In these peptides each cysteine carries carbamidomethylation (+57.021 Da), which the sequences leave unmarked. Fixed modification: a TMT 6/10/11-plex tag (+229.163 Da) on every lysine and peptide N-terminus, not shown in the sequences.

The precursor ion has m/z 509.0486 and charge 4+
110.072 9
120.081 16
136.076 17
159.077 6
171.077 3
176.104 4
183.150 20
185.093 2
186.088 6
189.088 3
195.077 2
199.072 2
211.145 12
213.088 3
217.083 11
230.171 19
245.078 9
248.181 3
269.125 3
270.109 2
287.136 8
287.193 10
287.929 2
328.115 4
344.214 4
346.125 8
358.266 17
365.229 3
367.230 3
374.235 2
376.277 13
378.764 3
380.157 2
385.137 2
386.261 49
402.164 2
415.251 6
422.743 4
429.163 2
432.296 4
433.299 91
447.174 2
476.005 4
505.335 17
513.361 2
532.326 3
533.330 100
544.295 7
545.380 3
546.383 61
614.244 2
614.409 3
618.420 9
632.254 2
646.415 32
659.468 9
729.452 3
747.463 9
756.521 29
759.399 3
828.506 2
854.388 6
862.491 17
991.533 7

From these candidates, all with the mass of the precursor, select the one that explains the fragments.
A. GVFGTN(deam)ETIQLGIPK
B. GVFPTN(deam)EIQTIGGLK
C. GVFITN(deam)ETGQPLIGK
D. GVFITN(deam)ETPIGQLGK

The answer is C. b and y ions that find a matching peak: 6 for A, 5 for B, 13 for C and 10 for D.

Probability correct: 0.99
Interpreted peaks: 120.081 -> Imm-F, 159.077 -> internal-TG, 183.150 -> internal-PL-28, 186.088 -> internal-GQ, 189.088 -> internal-TN(deam)-28, 199.072 -> internal-TN(deam)-18, 211.145 -> internal-PL, 217.083 -> internal-TN(deam), 230.171 -> tag ion, 245.078 -> internal-N(deam)E, 269.125 -> internal-TGQ-18, 287.136 -> internal-TGQ, 287.193 -> b1, 328.115 -> internal-TN(deam)E-18, 346.125 -> internal-TN(deam)E, 358.266 -> a2, 376.277 -> y1, 378.764 -> y5^2, 386.261 -> b2, 433.299 -> y2, 447.174 -> internal-TN(deam)ET, 505.335 -> a3, 533.330 -> b3, 546.383 -> y3, 618.420 -> a4, 646.415 -> b4, 659.468 -> y4, 729.452 -> b5-18, 747.463 -> b5, 756.521 -> y5, 862.491 -> b6, 991.533 -> b7